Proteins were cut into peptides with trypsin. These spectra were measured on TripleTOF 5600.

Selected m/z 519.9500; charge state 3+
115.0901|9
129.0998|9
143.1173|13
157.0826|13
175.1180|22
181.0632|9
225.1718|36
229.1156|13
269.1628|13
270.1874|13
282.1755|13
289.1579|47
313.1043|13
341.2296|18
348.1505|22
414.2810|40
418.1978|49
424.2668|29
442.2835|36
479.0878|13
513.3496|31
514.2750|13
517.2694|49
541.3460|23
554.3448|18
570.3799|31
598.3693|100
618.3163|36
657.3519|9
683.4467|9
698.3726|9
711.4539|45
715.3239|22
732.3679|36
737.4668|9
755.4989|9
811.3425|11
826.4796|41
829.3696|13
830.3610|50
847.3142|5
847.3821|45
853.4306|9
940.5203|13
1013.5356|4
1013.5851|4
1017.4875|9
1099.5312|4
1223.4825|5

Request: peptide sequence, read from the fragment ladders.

The 3+ precursor at m/z 519.9500 corresponds to a neutral mass of 1556.828 Da.

y series from the C-terminal end, starting value H2O + H+ (19.018):
y1 175.1180: +156.1002 = R
y2 289.1579: +114.0399 = N
y3 418.1978: +129.0399 = E
y4 517.2694: +99.0716 = V
y5 618.3163: +101.0469 = T
y6 732.3679: +114.0516 = N
y7 847.3821: +115.0142 = D
y9 1017.4875: +170.1054 = tentatively A + V, or G + L/I, order unknown
From the last y ion up to MH+: 540.35 = a gap, not read here

b series, N-terminal end first, starting from the mass of a proton (1.007):
b2 270.1874: +269.1801 = tentatively L/I + R, order unknown
b3 341.2296: +71.0422 = A
b4 442.2835: +101.0539 = T
b5 541.3460: +99.0625 = V
b6 598.3693: +57.0233 = G
b7 711.4539: +113.0846 = L/I
b8 826.4796: +115.0257 = D
b9 940.5203: +114.0407 = N

Putting the steps together: [269.1801]ATVGLDNTVENR. This is not a full sequence. Leu and Ile weigh the same, so both are written L.

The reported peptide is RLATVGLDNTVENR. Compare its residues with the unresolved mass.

The gap of 269.1801 is RL, calculated 269.185.
Whole peptide: calculated 1556.827 Da, measured 1556.828.

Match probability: 99%
Fragment assignments: 175.1180 = y1 | 229.1156 = int(LD) | 270.1874 = b2 | 289.1579 = y2 | 341.2296 = b3 | 414.2810 = a4 | 418.1978 = y3 | 424.2668 = b4-H2O | 442.2835 = b4 | 513.3496 = a5 | 514.2750 = precursor-NH3 3+ | 517.2694 = y4 | 541.3460 = b5 | 598.3693 = b6 | 618.3163 = y5 | 711.4539 = b7 | 715.3239 = y6-NH3 | 732.3679 = y6 | 826.4796 = b8 | 829.3696 = y7-H2O | 830.3610 = y7-NH3 | 847.3821 = y7 | 940.5203 = b9 | 1017.4875 = y9 | 1099.5312 = y10-NH3